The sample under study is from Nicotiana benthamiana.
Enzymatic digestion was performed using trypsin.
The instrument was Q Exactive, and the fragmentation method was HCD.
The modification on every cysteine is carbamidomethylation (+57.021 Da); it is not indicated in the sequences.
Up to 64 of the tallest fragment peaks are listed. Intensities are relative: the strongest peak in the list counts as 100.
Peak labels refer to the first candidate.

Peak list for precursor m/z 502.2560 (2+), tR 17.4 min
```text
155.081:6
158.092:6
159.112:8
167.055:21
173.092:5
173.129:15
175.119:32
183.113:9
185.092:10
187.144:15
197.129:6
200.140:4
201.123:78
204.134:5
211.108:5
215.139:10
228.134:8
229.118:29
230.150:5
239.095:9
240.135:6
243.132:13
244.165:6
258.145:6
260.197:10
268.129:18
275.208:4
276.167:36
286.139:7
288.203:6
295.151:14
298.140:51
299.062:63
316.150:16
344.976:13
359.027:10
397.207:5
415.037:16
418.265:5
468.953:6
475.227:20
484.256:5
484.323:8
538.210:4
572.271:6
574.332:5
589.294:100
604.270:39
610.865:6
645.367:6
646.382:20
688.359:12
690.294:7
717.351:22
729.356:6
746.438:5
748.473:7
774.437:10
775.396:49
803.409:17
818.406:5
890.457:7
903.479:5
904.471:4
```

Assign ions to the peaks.
m/z 175.119: y1 +R
m/z 276.167: y2 +T
m/z 589.294: y5 +PTD
m/z 295.151: y5^2
m/z 688.359: y6 +V
m/z 775.396: y7 +S
m/z 229.118: b2 +DL
m/z 316.150: b3 +S
m/z 158.092: y1-NH3
m/z 572.271: y5-NH3
m/z 211.108: b2-H2O
m/z 298.140: b3-H2O
m/z 397.207: b4-H2O
m/z 201.123: a2
m/z 197.129: int. VP

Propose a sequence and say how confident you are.
DLSVPTDTR (0.99)